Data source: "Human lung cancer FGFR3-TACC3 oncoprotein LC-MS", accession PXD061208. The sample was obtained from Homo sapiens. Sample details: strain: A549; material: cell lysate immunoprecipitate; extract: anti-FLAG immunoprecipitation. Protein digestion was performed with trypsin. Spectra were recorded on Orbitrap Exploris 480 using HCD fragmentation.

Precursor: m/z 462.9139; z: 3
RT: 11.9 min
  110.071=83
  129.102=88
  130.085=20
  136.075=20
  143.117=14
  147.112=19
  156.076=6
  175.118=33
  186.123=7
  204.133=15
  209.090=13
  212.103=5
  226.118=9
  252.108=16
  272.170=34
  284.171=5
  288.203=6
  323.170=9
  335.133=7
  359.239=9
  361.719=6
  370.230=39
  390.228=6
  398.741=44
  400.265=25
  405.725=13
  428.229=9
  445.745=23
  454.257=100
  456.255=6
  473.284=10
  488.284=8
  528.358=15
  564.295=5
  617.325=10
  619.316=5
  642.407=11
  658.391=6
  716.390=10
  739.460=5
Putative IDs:
* NKENGKVENGLGK [0.90]
Formula: C57H99N19O21
Calculated monoisotopic mass: 1385.7263 Da
Matched intensity: 25%
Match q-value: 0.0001
Taxon: Homo sapiens
Order not shown by the fragments: N1-K6, N9-L11
Peak annotations: 129.102 -> y1-H2O+; 130.085 -> y1-NH3+; 147.112 -> y1+; 186.123 -> y2-H2O+; 204.133 -> y2+; 226.118 -> b2-NH3+; 488.284 -> y5+; 564.295 -> y11-NH3++; 617.325 -> y6+; 716.390 -> y7+